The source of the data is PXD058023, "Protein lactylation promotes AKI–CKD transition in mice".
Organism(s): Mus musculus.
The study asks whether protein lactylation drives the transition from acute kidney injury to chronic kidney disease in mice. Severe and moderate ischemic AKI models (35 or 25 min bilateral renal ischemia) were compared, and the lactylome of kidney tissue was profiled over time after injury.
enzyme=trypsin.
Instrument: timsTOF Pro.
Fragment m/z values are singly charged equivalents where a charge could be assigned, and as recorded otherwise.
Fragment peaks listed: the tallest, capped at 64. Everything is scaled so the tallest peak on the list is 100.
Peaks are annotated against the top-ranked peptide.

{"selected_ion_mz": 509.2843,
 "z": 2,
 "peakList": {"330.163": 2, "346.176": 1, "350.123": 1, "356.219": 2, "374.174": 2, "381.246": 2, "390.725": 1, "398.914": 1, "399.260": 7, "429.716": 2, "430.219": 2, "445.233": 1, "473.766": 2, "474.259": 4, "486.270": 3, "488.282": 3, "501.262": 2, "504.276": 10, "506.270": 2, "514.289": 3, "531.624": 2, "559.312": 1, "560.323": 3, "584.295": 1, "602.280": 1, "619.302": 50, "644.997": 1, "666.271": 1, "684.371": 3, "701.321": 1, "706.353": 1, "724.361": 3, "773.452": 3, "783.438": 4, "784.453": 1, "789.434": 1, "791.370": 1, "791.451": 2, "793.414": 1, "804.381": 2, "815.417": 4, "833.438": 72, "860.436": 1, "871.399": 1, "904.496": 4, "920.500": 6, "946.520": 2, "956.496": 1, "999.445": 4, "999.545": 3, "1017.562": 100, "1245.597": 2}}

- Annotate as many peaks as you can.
  b3-H2O = 381.246 | b3 = 399.260 | y7++ = 473.766 | y4-H2O = 486.270 | y4 = 504.276 | b4 = 514.289 | y5-NH3 = 602.280 | y5 = 619.302 | y6-H2O = 815.417 | y6 = 833.438 | y7 = 946.520 | precursor = 1017.562

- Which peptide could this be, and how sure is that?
  ALK(+86.04)DELSR
Confidence: 90%

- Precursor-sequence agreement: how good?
  That is an error of +3.8 ppm, since the calculated m/z is 509.2824.

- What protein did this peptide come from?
  Golgin subfamily A member 4 (Golga4, Q91VW5), residues 773 to 780.